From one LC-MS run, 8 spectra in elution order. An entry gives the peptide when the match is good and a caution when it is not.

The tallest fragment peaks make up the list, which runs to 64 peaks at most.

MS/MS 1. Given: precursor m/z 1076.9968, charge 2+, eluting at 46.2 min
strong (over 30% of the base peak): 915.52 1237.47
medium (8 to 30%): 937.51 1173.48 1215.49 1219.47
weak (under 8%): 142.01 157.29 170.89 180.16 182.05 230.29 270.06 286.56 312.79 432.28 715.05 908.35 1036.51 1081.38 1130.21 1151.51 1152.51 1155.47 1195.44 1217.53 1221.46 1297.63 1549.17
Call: no reliable match

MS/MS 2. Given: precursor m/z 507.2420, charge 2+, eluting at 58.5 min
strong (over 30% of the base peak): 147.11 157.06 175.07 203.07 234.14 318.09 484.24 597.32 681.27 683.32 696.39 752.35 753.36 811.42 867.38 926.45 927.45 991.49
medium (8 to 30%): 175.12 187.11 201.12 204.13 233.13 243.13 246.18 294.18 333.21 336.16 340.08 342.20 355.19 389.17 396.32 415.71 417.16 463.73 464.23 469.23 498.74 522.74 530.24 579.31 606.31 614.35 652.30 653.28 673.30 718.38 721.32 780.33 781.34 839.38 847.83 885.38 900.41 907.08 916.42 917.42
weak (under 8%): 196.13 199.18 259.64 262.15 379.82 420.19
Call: SDDVIEVSK with a sodium ion in place of a proton (+21.982 Da) (unlocalised)
Confidence: fairly high
Fragment annotation: y1 = 147.11, y2 = 234.14, y3 = 333.21, y4 = 484.24, y5 = 597.32, y6 = 696.39, y7 = 811.42, y8 = 926.45, y8^2 = 463.73, b2 = 203.07, b3 = 318.09, b4 = 417.16, b5 = 530.24, b6 = 681.27, b7 = 780.33, b8 = 867.38, y5-H2O = 579.31, a2 = 175.07, a4 = 389.17, a6 = 653.28, a7 = 752.35, p-NH3^2 = 498.74, internal-VS = 187.11, y8 iso1 = 927.45

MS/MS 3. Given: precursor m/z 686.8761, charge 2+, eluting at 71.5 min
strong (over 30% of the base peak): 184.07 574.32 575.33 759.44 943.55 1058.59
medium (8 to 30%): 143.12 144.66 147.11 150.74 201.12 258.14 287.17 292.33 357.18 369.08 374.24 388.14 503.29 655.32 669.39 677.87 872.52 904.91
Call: GSGIDALK[Carbamidomethyl]AEVQK
Confidence: medium
Fragment annotation: y1 = 147.11, y3 = 374.24, y5 = 574.32, y6 = 759.44, y7 = 872.52, y8 = 943.55, y9 = 1058.59, y2-NH3 = 258.14, b3-H2O = 184.07, p-H2O^2 = 677.87, internal-EVQ = 357.18

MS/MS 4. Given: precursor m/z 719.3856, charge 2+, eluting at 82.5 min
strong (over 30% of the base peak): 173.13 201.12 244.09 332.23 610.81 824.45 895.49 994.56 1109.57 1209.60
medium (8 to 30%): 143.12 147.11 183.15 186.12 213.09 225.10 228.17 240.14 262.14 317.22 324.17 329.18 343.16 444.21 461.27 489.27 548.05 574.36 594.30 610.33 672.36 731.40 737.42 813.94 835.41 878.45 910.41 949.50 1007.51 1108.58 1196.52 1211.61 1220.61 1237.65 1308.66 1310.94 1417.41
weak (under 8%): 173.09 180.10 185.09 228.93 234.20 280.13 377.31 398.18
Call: TVQDVASYLEK[Carbamidomethyl]K
Confidence: medium
Fragment annotation: y1 = 147.11, y2 = 332.23, y3 = 461.27, y4 = 574.36, y5 = 737.42, y6 = 824.45, y7 = 895.49, y8 = 994.56, y9 = 1109.57, y10 = 1237.65, b2 = 201.12, b3 = 329.18, b4 = 444.21, y7-NH3 = 878.45, y8-NH3^2 = 489.27, y10-NH3 = 1220.61, y10-H2O^2 = 610.33, y10-NH3^2 = 610.81, a2 = 173.13, internal-QD = 244.09, internal-VQD = 343.16

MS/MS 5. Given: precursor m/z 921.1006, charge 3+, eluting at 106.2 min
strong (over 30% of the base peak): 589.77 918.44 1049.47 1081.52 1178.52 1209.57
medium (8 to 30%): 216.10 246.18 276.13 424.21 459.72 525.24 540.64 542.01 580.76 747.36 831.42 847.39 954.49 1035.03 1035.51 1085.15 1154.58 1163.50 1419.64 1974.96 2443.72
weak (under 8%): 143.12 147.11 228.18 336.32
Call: K[Carbamidomethyl]M[Oxidation]LDGTAGAMEFQVGAYSDENNVIK
Confidence: low
Fragment annotation: y1 = 147.11, y7 = 831.42, y9 = 1081.52, y11 = 1209.57, b8 = 847.39, b8^2 = 424.21, b9 = 918.44, b9^2 = 459.72, b10 = 1049.47, b10^2 = 525.24, b11 = 1178.52, b11^2 = 589.77, b11-H2O^2 = 580.76, internal-FQ = 276.13

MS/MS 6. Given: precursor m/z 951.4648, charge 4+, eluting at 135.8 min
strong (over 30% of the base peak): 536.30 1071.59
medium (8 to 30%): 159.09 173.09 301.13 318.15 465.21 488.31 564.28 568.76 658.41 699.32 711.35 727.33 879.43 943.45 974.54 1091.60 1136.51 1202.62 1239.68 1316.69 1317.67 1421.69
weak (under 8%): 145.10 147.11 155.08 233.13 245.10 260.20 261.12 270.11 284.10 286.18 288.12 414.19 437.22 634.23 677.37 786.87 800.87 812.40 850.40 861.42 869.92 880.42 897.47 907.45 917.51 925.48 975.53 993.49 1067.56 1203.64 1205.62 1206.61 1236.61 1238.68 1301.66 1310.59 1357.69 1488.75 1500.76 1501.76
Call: TALPM[Oxidation]IQAAHDAGQPYGFVISDWNMPGMQGIDLLK via the M+1 peak
Confidence: low
Not ruled out: TALPM[Oxidation]IQAAHDAGQPYGFVISDWN[Deamidated]MPGMQGIDLLK (very low)
A deamidated peptide is hard to tell from a heavier isotope of the unmodified one.
Fragment annotation for the first candidate: y1 = 147.11, y2 = 260.20, y4 = 488.31, y6 = 658.41, y8 = 917.51, y9 = 974.54, y10 = 1071.59, y10^2 = 536.30, y11 = 1202.62, b2 = 173.09, b3 = 286.18, b12 = 1236.61, b14 = 1421.69, b14^2 = 711.35, b17^2 = 869.92, b18^2 = 943.45, b2-H2O = 155.08, b14-CH4SO = 1357.69, a2 = 145.10, internal-PY-CO = 233.13, internal-PM[Oxidation] = 245.10, internal-PY = 261.12, internal-WN = 301.13, internal-PYG = 318.15, internal-PYGF = 465.21, internal-PYGFV = 564.28, internal-PYGFVI = 677.37, immonium W = 159.09

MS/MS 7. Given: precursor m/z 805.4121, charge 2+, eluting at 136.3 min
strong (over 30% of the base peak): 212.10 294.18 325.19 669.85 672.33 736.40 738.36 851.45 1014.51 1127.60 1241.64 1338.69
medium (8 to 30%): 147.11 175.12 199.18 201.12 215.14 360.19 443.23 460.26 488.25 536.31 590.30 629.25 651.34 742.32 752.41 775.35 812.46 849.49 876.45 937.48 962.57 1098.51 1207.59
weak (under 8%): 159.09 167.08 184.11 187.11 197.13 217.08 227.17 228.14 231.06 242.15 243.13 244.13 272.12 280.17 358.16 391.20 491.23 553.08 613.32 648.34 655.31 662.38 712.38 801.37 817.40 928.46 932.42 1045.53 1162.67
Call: N[Deamidated]GVPNLYLSDLEFK
Confidence: fairly high
Elemental formula: C74H112N16O24
Order not fixed by the main ion series: N1-V3, L11-E12
Fragment annotation: y1 = 147.11, y2 = 294.18, y4 = 536.31, y5 = 651.34, y6 = 738.36, y7 = 851.45, y8 = 1014.51, y9 = 1127.60, y10 = 1241.64, y11 = 1338.69, y11^2 = 669.85, b3 = 272.12, a3 = 244.13, internal-PN-CO = 184.11, internal-VP = 197.13, internal-LS = 201.12, internal-PN = 212.10, internal-LE-CO = 215.14, internal-NL = 228.14, internal-LE = 243.13, internal-PNL = 325.19, internal-DLE = 358.16, internal-NLY = 391.20, internal-PNLY = 488.25

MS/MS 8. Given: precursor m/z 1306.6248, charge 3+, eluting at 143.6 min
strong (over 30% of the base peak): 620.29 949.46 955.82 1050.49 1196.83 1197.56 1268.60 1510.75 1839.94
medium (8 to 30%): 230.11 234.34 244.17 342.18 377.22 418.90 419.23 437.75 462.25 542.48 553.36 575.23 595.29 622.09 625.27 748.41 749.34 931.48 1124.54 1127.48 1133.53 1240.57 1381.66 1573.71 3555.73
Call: FSGLINTGASYEYGINDQFSIEGALAFTSIESDSSPK via the M+2 peak
Confidence: fairly high
Elemental formula: C174H259N41O62
Order not fixed by the main ion series: F1-E12, Y13-A24, S29-I30, S32-S35, P36-K37
Fragment annotation: y2 = 244.17, y6 = 620.29, y7 = 749.34, y9 = 949.46, y10 = 1050.49, y11 = 1197.56, y12 = 1268.60, y13 = 1381.66, b12 = 1240.57, internal-TGA = 230.11

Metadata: Recorded for this sample: organism: Bdellovibrio bacteriovorus; material: cells; extract: whole cell extract; method: Q Exactive, HCD, 120 min gradient. Protease for the digest: trypsin. The experiment used HCD for fragmentation.